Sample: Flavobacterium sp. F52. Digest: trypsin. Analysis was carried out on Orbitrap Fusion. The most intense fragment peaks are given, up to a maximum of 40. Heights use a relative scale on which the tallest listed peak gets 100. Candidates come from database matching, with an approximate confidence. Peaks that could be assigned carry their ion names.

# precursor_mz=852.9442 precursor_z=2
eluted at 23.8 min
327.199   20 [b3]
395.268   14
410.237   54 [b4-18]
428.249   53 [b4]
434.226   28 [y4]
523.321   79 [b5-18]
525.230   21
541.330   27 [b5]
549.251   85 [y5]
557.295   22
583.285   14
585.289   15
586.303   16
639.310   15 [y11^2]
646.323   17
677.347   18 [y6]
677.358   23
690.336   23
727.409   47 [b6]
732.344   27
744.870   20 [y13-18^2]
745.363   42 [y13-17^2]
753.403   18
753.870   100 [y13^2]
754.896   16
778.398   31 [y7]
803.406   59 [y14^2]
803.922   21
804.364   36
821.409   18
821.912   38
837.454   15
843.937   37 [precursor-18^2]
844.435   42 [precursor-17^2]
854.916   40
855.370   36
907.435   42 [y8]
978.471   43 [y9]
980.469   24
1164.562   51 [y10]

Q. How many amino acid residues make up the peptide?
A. Residues: 15.

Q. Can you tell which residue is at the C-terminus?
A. Lysine, i.e. K.

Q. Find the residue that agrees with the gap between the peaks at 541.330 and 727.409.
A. The distance between the peaks is 186.079, which fits the residue mass of tryptophan (W), 186.079.

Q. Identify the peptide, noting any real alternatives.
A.
1. VVQTIWAETKN(deam)GETK | 98%

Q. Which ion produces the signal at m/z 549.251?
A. m/z 549.251, ion y5, the last 5 residues (NGETK), charge 1+.

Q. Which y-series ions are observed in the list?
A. y4, y5, y6, y7, y8, y9, y10, y11, y13 and y14.

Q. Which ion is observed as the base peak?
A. The peak at m/z 753.870 belongs to y13^2, i.e. the last 13 residues (QTIWAETKNGETK), charge 2+.